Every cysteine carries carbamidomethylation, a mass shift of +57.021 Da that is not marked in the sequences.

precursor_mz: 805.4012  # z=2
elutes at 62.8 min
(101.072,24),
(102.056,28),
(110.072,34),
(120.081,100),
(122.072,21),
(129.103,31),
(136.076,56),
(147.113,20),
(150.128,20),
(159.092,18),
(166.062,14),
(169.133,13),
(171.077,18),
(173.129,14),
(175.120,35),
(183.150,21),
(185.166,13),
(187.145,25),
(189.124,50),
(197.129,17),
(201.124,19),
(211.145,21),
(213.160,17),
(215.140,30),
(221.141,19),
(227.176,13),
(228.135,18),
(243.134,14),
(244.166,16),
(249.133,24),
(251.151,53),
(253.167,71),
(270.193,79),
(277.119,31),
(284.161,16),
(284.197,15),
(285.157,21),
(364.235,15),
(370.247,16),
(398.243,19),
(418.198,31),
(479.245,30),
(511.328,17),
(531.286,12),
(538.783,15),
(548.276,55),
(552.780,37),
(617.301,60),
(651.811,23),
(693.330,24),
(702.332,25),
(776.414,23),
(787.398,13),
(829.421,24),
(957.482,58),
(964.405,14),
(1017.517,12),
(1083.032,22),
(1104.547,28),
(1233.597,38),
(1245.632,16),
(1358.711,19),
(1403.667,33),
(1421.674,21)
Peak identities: 189.124 -> y(2) +IG, 270.193 -> b(2) +IR, 829.421 -> b(7), 957.482 -> b(8) +Q, 479.245 -> b(8)(2+), 1104.547 -> b(9) +F, 552.780 -> b(9)(2+), 1233.597 -> b(10) +E, 617.301 -> b(10)(2+), 1421.674 -> b(12) +ST, 253.167 -> b(2)-17, 651.811 -> b(11)-18(2+), 1403.667 -> b(12)-18, 702.332 -> b(12)-18(2+), 101.072 -> immonium Q, 102.056 -> immonium E, 120.081 -> immonium F
Best match: IRPGEFEQFESTIG 0.85
Calculated monoisotopic mass: 1608.7784 Da
Cleavages seen: 6 of 13
Protein: Band 4.1-like protein 3 (EPB41L3, Q9Y2J2)
Taxon: Homo sapiens
Specificity: one end was not made by the enzyme

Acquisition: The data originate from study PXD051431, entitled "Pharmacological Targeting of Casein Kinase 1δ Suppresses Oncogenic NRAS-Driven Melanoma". The sample material stems from Homo sapiens. Experimental condition: strain: SK-MEL-103; material: cells; treatment: bait: FLAG-S-NRAS Q61R; extract: tandem affinity purification (anti-FLAG then S-protein). Digestion was done with trypsin. Fragmentation: HCD; instrument: Q Exactive.